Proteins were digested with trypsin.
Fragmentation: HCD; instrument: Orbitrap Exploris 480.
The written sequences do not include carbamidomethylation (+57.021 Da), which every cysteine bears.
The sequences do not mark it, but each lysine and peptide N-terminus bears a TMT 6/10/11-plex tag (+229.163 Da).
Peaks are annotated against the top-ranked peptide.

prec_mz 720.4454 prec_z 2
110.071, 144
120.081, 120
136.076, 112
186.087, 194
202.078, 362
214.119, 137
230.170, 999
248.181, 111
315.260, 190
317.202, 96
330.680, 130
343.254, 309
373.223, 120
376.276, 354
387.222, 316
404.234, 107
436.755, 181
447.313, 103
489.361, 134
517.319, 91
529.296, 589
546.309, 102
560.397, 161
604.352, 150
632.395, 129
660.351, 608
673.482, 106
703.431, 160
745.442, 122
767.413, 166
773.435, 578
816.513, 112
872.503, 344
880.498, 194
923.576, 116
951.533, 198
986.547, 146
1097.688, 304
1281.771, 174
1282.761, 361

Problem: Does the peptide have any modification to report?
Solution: No.

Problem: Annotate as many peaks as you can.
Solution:
376.276	y1 +K
489.361	y2 +L
560.397	y3 +A
673.482	y4 +L
923.576	y6 +SY
317.202	b1 +S
404.234	b2 +S
517.319	b3 +L
604.352	b4 +S
767.413	b5 +Y
880.498	b6 +L
951.533	b7 +A
136.076	imm Y
230.170	intact tag

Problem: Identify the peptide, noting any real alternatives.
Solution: SSLSYLALK
Posterior probability: 99%

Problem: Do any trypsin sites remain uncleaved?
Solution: Missed sites: 0.

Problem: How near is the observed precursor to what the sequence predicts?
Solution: That is an error of -2.7 ppm, since the calculated m/z is 720.4473.

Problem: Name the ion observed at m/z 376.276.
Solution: The peak at m/z 376.276 is assigned to y1, which represents the last residue (K), charge 1+.